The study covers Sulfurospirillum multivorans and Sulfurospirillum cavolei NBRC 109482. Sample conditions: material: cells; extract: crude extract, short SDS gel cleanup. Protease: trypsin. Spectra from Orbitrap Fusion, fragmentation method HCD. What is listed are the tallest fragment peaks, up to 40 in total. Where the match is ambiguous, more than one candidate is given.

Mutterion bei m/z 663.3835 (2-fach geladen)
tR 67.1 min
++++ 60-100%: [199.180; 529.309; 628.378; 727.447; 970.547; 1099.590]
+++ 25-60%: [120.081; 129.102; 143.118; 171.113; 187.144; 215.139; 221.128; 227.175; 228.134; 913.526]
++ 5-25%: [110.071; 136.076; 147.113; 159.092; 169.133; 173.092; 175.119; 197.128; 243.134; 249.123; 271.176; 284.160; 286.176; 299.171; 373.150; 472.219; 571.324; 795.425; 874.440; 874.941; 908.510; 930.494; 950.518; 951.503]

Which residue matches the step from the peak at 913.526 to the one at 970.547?
It works out to 57.021, which fits glycine (G) (residue mass 57.021).

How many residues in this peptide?
It contains 12 residues.

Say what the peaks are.
mz,ion
175.119,y1 +R
529.309,y5
628.378,y6 +V
727.447,y7 +V
913.526,y8 +W
970.547,y9 +G
1099.590,y10 +E
227.175,b2 +IL
271.176,y2-NH3
199.180,a2
143.118,int GL-CO
169.133,int VP-CO
171.113,int GL
197.128,int VP
215.139,int LE-CO
243.134,int LE
284.160,int VPS
373.150,int EGW
472.219,int EGWV
159.092,imm W

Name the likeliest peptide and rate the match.
ILEGWVVPSGLR
Assignment confidence: 0.99

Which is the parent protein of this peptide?
Gamma-glutamyl phosphate reductase (proA, A0AA86DZK0, Sulfurospirillum multivorans), residues 92 to 103.

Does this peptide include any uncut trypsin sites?
There are none.

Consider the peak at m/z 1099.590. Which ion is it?
m/z 1099.590 is due to y10, that is, the last 10 residues (EGWVVPSGLR), charge 1+.

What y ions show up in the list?
y1, y5, y6, y7, y8, y9 and y10.